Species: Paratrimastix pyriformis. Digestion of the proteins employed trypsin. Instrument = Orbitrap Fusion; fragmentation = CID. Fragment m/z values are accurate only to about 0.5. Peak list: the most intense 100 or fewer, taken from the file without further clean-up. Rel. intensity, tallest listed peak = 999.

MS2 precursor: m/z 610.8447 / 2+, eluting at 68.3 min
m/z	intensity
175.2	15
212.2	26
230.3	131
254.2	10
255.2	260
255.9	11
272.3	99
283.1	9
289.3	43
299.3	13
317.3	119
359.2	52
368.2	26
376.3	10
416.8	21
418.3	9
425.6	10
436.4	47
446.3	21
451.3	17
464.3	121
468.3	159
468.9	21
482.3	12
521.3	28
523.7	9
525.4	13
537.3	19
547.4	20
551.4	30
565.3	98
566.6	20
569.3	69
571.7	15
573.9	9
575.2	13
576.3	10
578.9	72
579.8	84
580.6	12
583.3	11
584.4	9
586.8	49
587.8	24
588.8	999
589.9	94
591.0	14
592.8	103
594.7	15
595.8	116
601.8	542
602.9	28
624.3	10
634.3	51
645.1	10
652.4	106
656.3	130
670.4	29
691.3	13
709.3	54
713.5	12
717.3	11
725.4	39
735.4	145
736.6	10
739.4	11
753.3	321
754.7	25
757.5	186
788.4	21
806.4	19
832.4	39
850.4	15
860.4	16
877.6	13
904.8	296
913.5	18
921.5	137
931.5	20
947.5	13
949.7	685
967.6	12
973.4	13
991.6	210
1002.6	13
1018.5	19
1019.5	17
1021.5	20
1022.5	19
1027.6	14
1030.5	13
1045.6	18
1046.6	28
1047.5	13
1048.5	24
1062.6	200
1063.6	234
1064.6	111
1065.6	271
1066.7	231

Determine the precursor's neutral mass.
Subtract 1.00728 from the m/z and multiply the result by 2: 1219.675 Da.

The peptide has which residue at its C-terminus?
It is arginine (R).

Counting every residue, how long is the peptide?
Length: 9 residues.

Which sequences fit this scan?
(tmt)-SFTSTPVPR
Confidence: confident
Close rivals: n/a

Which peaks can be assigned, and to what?
255.2 -> y2-NH3+ | 272.3 -> y2+ | 289.3 -> a1+ | 317.3 -> b1+ | 436.4 -> a2+ | 446.3 -> b2-H2O+ | 464.3 -> b2+ | 468.3 -> y4+ | 547.4 -> b3-H2O+ | 551.4 -> y5-H2O+ | 565.3 -> b3+ | 569.3 -> y5+ | 601.8 -> parent-H2O++ | 634.3 -> b4-H2O+ | 652.4 -> b4+ | 656.3 -> y6+ | 725.4 -> a5+ | 735.4 -> b5-H2O+ | 753.3 -> b5+ | 757.5 -> y7+ | 832.4 -> b6-H2O+ | 904.8 -> y8+ | 921.5 -> a7+ | 931.5 -> b7-H2O+ | 949.7 -> b7+ | 1046.6 -> b8+ | 1047.5 -> b8+ iso1